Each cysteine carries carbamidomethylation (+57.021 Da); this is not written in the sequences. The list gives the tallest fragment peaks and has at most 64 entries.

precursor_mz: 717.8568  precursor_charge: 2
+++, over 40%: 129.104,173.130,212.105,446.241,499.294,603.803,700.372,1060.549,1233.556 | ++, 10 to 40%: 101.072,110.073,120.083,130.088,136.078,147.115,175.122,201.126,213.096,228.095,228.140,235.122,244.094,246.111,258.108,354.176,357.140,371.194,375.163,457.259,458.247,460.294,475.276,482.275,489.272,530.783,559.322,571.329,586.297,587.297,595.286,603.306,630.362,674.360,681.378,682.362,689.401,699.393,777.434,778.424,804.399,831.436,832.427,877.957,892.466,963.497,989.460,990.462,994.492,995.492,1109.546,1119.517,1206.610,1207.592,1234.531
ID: SGTEPADFALPSSR - 99%
PTMs: none
Formula: C61H95N17O23
Mass error: +14.2 ppm
Matched intensity: 22%
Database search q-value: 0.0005
Taxon: Homo sapiens
Neutral mass: 1433.699 Da
Stretches of unproven order: S1-T3, P11-S13
Assigned peaks:
120.083 Imm-F
175.122 y1
228.095 b3-H2O
246.111 b3
357.140 b4-H2O
446.241 y4
530.783 y10^2
559.322 y5
586.297 y11-H2O^2
595.286 y11^2
630.362 y6
777.434 y7
892.466 y8
963.497 y9
989.460 b10
1060.549 y10

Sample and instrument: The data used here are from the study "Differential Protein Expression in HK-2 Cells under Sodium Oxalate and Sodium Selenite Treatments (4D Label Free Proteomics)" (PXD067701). The material is from Homo sapiens. Recorded for this sample: strain: HK-2; material: cells. Peptides were generated by digestion with trypsin. Note that the data were acquired on Q Exactive with HCD fragmentation.